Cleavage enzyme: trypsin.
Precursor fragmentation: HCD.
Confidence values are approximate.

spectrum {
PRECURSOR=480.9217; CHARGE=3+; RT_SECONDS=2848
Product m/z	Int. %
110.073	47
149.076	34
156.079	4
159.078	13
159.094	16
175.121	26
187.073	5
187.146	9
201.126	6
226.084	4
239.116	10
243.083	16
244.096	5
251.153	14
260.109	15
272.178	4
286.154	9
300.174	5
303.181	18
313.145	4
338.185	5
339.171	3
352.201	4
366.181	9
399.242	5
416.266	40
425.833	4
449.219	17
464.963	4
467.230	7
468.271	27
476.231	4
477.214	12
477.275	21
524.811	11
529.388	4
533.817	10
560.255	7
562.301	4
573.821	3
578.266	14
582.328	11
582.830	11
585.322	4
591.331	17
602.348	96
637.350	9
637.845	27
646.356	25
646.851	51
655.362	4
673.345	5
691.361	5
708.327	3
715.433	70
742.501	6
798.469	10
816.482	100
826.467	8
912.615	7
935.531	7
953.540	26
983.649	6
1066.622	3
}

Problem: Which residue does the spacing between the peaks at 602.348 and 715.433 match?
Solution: Subtraction gives 113.085, which matches the residue mass of leucine or isoleucine (L/I) (113.084).

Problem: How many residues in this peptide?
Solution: Length: 11 residues.

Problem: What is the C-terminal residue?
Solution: The residue is arginine (R).

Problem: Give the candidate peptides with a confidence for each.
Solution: MQN(+0.98)LHTLWLQR, secure

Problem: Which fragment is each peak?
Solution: 816.48 [y(6)], 602.35 [y(4)], 715.43 [y(5)], 646.85 [y(10)-NH3^2], 110.07 [imm. H], 416.27 [y(3)], 468.27 [y(7)-H2O^2], 175.12 [y(1)], 953.54 [y(7)], 646.36 [y(10)-H2O^2], 477.28 [y(7)^2], 303.18 [y(2)], 591.33 [y(9)^2], 243.08 [b(2)-NH3], 159.09 [imm. W], 260.11 [b(2)], 251.15 [internal LH], 582.83 [y(9)-H2O^2 iso1], 524.81 [y(8)-H2O^2], 582.33 [y(9)-H2O^2], 533.82 [y(8)^2], 239.12 [internal HT], 798.47 [y(6)-H2O], 286.15 [y(2)-NH3], 366.18 [internal N(+0.98)LH], 467.23 [internal N(+0.98)LHT], 935.53 [y(7)-H2O], 300.17 [internal LW], 244.10 [internal QN(+0.98)], 399.24 [y(3)-NH3], 352.20 [internal LHT], 585.32 [y(4)-NH3], 313.15 [b(5)^2], 272.18 [internal LW-CO], 655.36 [y(10)^2], 1066.62 [y(8)], 708.33 [b(6)-H2O]

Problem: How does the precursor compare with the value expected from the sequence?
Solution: The theoretical value, m/z 480.9187, yields a relative error of +6.2 ppm.

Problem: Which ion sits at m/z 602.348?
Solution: m/z 602.348 is identified as y(4), representing the last 4 residues (WLQR), charge 1+.

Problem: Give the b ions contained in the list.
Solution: b2 and b5.